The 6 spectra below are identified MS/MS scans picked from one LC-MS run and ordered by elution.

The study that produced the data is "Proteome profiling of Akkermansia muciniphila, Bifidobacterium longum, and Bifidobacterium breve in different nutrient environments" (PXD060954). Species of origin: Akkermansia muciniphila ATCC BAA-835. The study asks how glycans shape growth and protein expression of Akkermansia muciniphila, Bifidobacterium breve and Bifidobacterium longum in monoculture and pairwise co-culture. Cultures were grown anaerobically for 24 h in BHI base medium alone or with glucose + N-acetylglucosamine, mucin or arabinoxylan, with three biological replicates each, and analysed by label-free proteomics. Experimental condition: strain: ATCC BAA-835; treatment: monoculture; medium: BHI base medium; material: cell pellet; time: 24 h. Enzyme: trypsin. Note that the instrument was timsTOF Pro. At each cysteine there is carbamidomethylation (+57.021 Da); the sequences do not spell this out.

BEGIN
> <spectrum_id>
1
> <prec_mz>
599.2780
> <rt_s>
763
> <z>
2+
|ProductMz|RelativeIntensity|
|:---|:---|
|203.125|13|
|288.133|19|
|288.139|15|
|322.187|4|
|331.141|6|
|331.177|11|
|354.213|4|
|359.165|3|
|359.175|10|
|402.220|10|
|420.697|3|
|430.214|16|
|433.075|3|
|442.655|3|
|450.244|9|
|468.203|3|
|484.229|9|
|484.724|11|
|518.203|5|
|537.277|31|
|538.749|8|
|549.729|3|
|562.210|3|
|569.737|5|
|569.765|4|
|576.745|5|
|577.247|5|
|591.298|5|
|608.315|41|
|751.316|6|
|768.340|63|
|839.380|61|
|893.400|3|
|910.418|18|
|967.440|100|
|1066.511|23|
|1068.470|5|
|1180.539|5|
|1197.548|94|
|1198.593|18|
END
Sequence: MVGAACASGAFR [0.99]
Explained peaks:
203.13 → a2
288.14 → b3
322.19 → y2
331.18 → a4
359.18 → b4
430.21 → b5
450.24 → y4
484.23 → y10++
537.28 → y5
608.32 → y6
751.32 → y7-NH3
768.34 → y7
839.38 → y8
893.40 → y9-NH3
910.42 → y9
967.44 → y10
1066.51 → y11
1197.55 → parent

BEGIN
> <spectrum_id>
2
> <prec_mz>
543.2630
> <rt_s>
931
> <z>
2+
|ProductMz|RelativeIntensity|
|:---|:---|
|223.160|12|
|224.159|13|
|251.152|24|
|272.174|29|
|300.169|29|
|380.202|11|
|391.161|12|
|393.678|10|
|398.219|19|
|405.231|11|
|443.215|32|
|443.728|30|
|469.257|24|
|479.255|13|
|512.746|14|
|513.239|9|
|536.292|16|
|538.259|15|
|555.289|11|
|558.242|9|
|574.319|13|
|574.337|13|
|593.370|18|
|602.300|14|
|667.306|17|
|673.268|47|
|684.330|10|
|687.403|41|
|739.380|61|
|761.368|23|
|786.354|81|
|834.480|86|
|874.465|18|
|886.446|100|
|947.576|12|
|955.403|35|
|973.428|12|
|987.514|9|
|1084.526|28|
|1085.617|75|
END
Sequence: LWLDDHMR [0.99]
Explained peaks:
272.17 → a2
300.17 → b2
393.68 → y6++
443.22 → y3
558.24 → y4
673.27 → y5
786.35 → y6
955.40 → y7-NH3

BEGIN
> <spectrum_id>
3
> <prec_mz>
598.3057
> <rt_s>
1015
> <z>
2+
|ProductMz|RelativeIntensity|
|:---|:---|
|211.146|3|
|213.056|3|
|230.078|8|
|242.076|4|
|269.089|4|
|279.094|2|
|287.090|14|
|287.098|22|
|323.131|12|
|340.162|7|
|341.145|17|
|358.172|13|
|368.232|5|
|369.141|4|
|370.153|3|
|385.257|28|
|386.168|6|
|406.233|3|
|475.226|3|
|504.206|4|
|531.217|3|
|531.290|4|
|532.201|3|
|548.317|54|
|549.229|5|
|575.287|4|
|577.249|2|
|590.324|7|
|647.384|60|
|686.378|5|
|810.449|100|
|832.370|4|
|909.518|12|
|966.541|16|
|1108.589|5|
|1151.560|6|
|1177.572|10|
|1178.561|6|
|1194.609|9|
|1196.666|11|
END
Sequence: DNGVYVYPLR [0.99]
Explained peaks:
211.15 → internal-PL
230.08 → b2
269.09 → b3-H2O
287.10 → b3
358.17 → a4
368.23 → y3-NH3
369.14 → b4-NH3
385.26 → y3
386.17 → b4
531.22 → b5-H2O
531.29 → y4-NH3
532.20 → b5-NH3
548.32 → y4
549.23 → b5
647.38 → y5
810.45 → y6
909.52 → y7
966.54 → y8

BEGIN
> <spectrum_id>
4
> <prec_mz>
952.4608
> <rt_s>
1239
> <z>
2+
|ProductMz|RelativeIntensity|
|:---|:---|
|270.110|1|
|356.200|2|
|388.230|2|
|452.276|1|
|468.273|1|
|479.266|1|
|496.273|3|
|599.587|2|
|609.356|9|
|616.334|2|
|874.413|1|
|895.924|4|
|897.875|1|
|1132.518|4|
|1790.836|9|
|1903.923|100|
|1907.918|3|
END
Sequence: LPGDLIYEEEELDAAAR [0.90]
Explained peaks:
388.23 → y4
496.27 → b5
609.36 → b6
616.33 → y6
874.41 → y8
895.92 → y16++
1132.52 → y10
1790.84 → y16
1903.92 → parent

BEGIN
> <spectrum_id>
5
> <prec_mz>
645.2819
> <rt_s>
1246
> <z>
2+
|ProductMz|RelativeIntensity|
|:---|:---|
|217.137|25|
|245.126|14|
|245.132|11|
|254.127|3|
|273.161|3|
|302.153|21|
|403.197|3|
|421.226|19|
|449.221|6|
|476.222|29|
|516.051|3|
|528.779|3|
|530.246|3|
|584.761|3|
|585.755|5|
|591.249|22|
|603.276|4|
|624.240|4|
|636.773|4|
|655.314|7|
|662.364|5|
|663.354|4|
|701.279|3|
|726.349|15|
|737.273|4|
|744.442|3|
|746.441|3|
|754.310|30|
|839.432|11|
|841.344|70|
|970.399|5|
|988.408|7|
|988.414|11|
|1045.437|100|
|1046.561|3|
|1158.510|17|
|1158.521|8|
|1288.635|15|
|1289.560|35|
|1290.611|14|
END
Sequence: MLGFSYDWDR [0.99]
Explained peaks:
217.14 → a2
245.13 → b2
302.15 → b3
421.23 → a4
449.22 → b4
476.22 → y3
591.25 → y4
636.77 → parent-NH3++
754.31 → y5
841.34 → y6
970.40 → y7-H2O
988.41 → y7
1045.44 → y8
1158.52 → y9
1289.56 → parent

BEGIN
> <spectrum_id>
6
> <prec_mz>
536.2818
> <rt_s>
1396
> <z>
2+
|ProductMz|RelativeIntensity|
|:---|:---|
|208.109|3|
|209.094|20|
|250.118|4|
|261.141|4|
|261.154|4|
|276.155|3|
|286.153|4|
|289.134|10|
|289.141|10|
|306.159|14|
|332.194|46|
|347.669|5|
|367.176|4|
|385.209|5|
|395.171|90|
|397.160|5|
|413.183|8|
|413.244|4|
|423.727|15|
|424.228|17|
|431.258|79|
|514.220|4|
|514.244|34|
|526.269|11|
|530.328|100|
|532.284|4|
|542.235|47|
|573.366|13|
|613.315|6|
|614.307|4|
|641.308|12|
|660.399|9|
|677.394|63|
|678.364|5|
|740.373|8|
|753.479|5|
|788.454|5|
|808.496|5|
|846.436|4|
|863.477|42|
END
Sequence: [-17.0265]-QPWFVVANK [0.99]
Explained peaks:
209.09 → b2
261.15 → y2
332.19 → y3
367.18 → a3
395.17 → b3
423.73 → y7-NH3++
431.26 → y4
514.24 → a4
530.33 → y5
542.24 → b4
613.32 → a5
641.31 → b5
677.39 → y6
740.37 → b6
846.44 → y7-NH3
863.48 → y7